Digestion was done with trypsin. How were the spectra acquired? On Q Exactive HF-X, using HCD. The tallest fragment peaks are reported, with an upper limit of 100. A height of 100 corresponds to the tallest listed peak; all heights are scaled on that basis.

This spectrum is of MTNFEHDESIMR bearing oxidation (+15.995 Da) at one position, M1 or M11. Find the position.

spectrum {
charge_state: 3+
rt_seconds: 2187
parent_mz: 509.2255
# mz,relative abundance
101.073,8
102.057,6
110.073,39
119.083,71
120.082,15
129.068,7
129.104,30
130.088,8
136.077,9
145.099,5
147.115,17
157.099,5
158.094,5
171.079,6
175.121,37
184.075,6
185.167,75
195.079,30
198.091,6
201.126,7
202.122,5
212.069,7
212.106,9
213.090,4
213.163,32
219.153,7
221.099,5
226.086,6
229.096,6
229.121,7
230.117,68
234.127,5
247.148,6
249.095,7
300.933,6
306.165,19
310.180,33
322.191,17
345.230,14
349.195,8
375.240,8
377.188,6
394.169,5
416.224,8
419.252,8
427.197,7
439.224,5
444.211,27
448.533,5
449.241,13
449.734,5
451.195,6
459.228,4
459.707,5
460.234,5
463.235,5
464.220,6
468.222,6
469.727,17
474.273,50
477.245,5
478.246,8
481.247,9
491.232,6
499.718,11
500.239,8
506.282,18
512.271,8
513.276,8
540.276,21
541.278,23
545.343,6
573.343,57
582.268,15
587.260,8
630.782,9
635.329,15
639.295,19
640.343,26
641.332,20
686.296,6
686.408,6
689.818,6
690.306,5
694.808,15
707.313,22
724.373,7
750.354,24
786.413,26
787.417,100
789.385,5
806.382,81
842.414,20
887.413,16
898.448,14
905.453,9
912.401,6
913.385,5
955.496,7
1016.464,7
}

The peptide is M(+15.99)TNFEHDESIMR; the site is M1. A modification at M1 accounts for y2 at 306.165, y7^2+ at 444.211 and y6 at 750.354, whereas one at M11 does not.

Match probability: 99%
Fragment ions:
* 175.121 = y1 +R
* 306.165 = y2 +M
* 419.252 = y3 +I
* 506.282 = y4 +S
* 635.329 = y5 +E
* 750.354 = y6 +D
* 887.413 = y7 +H
* 444.211 = y7^2+
* 1016.464 = y8 +E
* 582.268 = y9^2+ +F
* 639.295 = y10^2+ +N
* 689.818 = y11^2+ +T
* 249.095 = b2 +M(+15.99)T
* 158.094 = y1-NH3
* 630.782 = y10-NH3^2+
* 221.099 = a2
* 102.057 = Imm-E
* 110.073 = Imm-H
* 120.082 = Imm-F
Likely also present: TQFVTEYK, charge 2, m/z 508.27; its peaks: y1 147.115, b2 230.117, y2 310.180, b3 377.188, y3 439.224, y4 540.276, y6 786.413